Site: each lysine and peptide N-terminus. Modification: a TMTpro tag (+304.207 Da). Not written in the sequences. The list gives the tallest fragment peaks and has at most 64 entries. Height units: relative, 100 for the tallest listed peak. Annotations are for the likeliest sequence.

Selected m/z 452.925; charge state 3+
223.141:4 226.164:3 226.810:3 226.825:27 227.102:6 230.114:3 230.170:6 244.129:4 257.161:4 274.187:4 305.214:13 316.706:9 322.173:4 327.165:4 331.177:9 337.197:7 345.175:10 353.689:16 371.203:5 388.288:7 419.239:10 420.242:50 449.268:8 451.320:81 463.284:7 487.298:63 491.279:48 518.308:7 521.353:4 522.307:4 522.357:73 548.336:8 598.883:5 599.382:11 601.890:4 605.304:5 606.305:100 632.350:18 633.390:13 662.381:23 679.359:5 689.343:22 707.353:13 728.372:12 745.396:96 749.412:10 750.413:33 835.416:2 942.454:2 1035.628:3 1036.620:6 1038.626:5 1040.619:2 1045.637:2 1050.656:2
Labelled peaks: y1 +K 451.320; y1 2+ 226.164; y2 +A 522.357; b1 +D 420.242; b2 +A 491.279; b3 +D 606.305; b4 +T 707.353; b5 +Q 835.416; y3-NH3 633.390; b4-H2O 689.343; a2 463.284; a4 679.359; int. TQ 230.114; intact tag 305.214
Best hit: DADTQAK (0.99)
PTMs: only the fixed ones
Molecular formula: C45[13C]14H99N11[15N]4O20
Calculated mass: 1355.7542 Da
Protein match: Oxidase-related protein (cbaB, Q6MI75)
Position in protein: 308-314
Organism: Bdellovibrio bacteriovorus
Residues the ladder does not order: none

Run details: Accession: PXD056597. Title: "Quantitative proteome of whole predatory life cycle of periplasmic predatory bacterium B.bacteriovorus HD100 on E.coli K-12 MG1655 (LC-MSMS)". The sample analysed here came from Bdellovibrio bacteriovorus HD100. Recorded for this sample: strain: HD100 and K-12 MG1655; material: cell pellet; genotype: wild type; medium: Ca/HEPES buffer. Protease used: trypsin. Acquired on Orbitrap Fusion Lumos.